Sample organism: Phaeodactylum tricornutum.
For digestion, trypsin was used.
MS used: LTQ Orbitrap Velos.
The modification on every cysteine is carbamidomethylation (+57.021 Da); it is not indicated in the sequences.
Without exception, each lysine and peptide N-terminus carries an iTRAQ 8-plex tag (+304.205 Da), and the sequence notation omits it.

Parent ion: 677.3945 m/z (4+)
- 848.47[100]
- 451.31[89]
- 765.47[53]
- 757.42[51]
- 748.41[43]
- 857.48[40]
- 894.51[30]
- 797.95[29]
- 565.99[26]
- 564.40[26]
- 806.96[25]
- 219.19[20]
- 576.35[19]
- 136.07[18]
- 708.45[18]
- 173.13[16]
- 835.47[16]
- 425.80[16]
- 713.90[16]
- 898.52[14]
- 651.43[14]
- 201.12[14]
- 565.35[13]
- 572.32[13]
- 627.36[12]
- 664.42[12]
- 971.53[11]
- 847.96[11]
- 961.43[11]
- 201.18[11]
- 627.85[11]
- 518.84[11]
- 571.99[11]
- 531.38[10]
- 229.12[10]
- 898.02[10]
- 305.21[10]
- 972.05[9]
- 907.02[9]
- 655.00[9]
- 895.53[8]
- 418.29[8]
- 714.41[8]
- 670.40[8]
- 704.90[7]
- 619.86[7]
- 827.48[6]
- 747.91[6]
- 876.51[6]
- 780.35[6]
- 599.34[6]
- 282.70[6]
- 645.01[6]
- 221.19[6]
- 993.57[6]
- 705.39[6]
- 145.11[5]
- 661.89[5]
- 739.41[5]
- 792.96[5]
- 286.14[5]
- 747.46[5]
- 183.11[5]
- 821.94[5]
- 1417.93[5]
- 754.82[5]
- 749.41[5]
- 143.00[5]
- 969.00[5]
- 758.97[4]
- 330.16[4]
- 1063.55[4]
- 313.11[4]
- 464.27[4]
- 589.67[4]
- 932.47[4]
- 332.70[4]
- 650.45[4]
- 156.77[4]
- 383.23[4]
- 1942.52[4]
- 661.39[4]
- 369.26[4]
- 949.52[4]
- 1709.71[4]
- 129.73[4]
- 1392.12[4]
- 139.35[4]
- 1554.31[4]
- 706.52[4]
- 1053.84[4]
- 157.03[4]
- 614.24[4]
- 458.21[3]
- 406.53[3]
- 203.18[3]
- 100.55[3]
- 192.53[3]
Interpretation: KIWDSTSSVTVQ(deam)GGSLK (98%)
Chemical formula: C99[13C]21H200N29[15N]3O37; Calculated mass: 2705.5368 Da; Error: +4.5 ppm; Share of listed intensity explained: 64%; Bonds covered: 16 of 16; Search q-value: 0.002; Source protein: Uncharacterized protein (PTTT1_LOCUS37588, A0A8J9X4X0); Organism: Phaeodactylum tricornutum; Residues whose order the peaks leave open: none
Peak identities:
  451.31 y1
  564.40 y2
  282.70 y2^2
  651.43 y3
  708.45 y4
  765.47 y5
  383.23 y5^2
  894.51 y6
  993.57 y7
  369.26 b1^2
  425.80 b2^2
  518.84 b3^2
  576.35 b4^2
  619.86 b5^2
  670.40 b6^2
  713.90 b7^2
  757.42 b8^2
  806.96 b9^2
  857.48 b10^2
  907.02 b11^2
  971.53 b12^2
  747.46 y5-H2O
  876.51 y6-H2O
  661.39 b6-H2O^2
  661.89 b6-NH3^2
  704.90 b7-H2O^2
  705.39 b7-NH3^2
  748.41 b8-H2O^2
  797.95 b9-H2O^2
  848.47 b10-H2O^2
  898.02 b11-H2O^2
  898.52 b11-NH3^2
  1063.55 b15-NH3^2
  173.13 internal-VT-CO
  183.11 internal-VT-H2O
  201.12 internal-VT
  229.12 internal-VQ(deam)
  330.16 internal-TVQ(deam)